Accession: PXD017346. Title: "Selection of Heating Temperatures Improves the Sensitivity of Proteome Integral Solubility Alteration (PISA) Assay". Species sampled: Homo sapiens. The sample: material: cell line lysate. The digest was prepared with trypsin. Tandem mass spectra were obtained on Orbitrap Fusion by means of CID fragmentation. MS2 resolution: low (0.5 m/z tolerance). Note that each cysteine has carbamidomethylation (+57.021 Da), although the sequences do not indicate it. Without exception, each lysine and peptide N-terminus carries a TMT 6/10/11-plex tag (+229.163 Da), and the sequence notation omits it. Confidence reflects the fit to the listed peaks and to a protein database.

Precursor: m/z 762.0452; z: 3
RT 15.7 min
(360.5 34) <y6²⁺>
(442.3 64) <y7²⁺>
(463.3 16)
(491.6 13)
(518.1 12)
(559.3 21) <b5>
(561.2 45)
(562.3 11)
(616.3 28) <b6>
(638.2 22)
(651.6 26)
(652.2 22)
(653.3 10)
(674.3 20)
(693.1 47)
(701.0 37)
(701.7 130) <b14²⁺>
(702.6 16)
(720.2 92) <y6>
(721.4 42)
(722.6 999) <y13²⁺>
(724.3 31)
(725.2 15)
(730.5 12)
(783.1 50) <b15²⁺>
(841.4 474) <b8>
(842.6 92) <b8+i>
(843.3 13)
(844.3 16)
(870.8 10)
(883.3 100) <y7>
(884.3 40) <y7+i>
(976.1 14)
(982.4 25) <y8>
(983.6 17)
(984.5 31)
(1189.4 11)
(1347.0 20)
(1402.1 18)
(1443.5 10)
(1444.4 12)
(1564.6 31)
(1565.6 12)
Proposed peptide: AGGGSGPQPPPGLVYPCGACR
Probability: 90%
Modified residues: only the fixed ones
Molecular formula: C95[13C]4H155N28[15N]O29S2
Precursor error: +2.0 ppm
From protein: Pygopus homolog 2 (PYGO2, Q9BRQ0)
Location: 314-334
Organism: Homo sapiens
Residues whose order the peaks leave open: A1-S5, P7-Q8, P9-L13, P16-R21